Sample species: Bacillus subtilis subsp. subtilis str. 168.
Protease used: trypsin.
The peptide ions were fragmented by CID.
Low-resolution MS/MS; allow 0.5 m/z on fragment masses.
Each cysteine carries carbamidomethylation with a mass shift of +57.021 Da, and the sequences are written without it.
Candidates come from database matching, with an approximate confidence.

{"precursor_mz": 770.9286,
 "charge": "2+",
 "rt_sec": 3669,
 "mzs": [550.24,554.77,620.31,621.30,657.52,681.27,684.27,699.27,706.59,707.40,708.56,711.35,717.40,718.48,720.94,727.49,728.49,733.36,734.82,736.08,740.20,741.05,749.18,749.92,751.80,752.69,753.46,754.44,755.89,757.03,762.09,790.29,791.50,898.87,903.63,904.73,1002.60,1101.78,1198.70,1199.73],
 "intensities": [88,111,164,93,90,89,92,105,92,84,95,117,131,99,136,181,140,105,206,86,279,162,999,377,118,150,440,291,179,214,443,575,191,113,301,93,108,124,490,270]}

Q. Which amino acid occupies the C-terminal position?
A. Lysine [K].

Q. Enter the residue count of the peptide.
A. Number of residues: 17.

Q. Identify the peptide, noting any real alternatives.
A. [Carbamyl]-GKNPVVIGIAGGSGSGK
Estimated confidence: 0.85

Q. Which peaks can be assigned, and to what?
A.
y10 790.29
y14 1198.70
parent-18^2 762.09
y11 903.63
y14 isotope 1199.73
y8 620.31
y16^2 720.94
y13 1101.78
y12 1002.60
y9 733.36
y11 isotope 904.73

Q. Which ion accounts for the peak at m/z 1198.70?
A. Peak m/z 1198.70 -> y14: the last 14 residues (PVVIGIAGGSGSGK), charge 1+.